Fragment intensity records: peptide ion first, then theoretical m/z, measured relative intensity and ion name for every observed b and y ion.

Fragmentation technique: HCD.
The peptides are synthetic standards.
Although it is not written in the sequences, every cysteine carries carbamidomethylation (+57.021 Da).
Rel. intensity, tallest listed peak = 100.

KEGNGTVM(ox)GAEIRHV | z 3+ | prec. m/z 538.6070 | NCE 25
118.09 -> I=8 <y1> / 262.67 -> I=12 <y4++> / 391.22 -> I=32 <y7++> / 411.25 -> I=22 <y3> / 417.19 -> I=18 <b8++>
464.74 -> I=73 <y8++> / 524.33 -> I=41 <y4> / 587.28 -> I=30 <b6> / 653.37 -> I=55 <y5> / 678.84 -> I=41 <y13++>
680.34 -> I=23 <b13++> / 686.35 -> I=62 <b7> / 724.41 -> I=21 <y6> / 743.36 -> I=68 <y14++> / 748.87 -> I=42 <b14++>
781.43 -> I=100 <y7> / 890.40 -> I=19 <b9> / 928.47 -> I=29 <y8>

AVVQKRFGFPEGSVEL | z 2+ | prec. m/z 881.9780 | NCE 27
132.10 -> I=3 <y1> / 171.11 -> I=44 <b2> / 261.14 -> I=12 <y2> / 270.18 -> I=20 <b3> / 360.21 -> I=5 <y3>
398.24 -> I=8 <b4> / 447.24 -> I=1 <y4> / 504.27 -> I=4 <y5> / 517.30 -> I=2 <b9++> / 526.33 -> I=2 <b5>
565.83 -> I=2 <b10++> / 630.35 -> I=25 <b11++> / 633.31 -> I=2 <y6> / 658.86 -> I=13 <b12++> / 682.44 -> I=18 <b6>
702.38 -> I=47 <b13++> / 730.36 -> I=63 <y7> / 747.39 -> I=13 <y13++> / 751.91 -> I=59 <b14++> / 796.93 -> I=28 <y14++>
816.43 -> I=100 <b15++> / 829.50 -> I=9 <b7> / 846.46 -> I=3 <y15++> / 877.43 -> I=8 <y8> / 886.53 -> I=16 <b8>
934.45 -> I=2 <y9> / 1033.59 -> I=73 <b9> / 1081.52 -> I=3 <y10> / 1130.65 -> I=4 <b10> / 1237.62 -> I=16 <y11>
1259.69 -> I=12 <b11> / 1316.71 -> I=5 <b12> / 1365.72 -> I=11 <y12> / 1403.74 -> I=8 <b13> / 1493.77 -> I=9 <y13>
1502.81 -> I=8 <b14> / 1592.84 -> I=4 <y14> / 1631.85 -> I=1 <b15>

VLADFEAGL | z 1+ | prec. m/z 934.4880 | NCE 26
132.10 -> I=1 <y1> / 189.12 -> I=4 <y2> / 213.16 -> I=18 <b2> / 260.16 -> I=10 <y3> / 284.20 -> I=10 <b3>
389.20 -> I=11 <y4> / 399.22 -> I=39 <b4> / 536.27 -> I=23 <y5> / 546.29 -> I=39 <b5> / 651.30 -> I=9 <y6>
675.33 -> I=100 <b6> / 722.34 -> I=16 <y7> / 746.37 -> I=76 <b7> / 803.39 -> I=39 <b8> / 835.42 -> I=3 <y8>

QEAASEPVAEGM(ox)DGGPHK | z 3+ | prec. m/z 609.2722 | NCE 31
147.11 -> I=26 <y1> / 258.11 -> I=24 <b2> / 329.15 -> I=10 <b3> / 381.22 -> I=10 <y3> / 400.18 -> I=9 <b4>
407.68 -> I=10 <y8++> / 472.20 -> I=11 <y9++> / 495.27 -> I=7 <y5> / 507.72 -> I=17 <y10++> / 557.25 -> I=5 <y11++>
605.78 -> I=100 <y12++> / 610.29 -> I=18 <y6> / 616.26 -> I=35 <b6> / 670.30 -> I=13 <y13++> / 713.82 -> I=15 <y14++>
749.34 -> I=14 <y15++> / 757.33 -> I=10 <y7> / 784.85 -> I=11 <y16++> / 814.35 -> I=37 <y8> / 943.39 -> I=31 <y9>
1014.43 -> I=44 <y10> / 1210.55 -> I=13 <y12>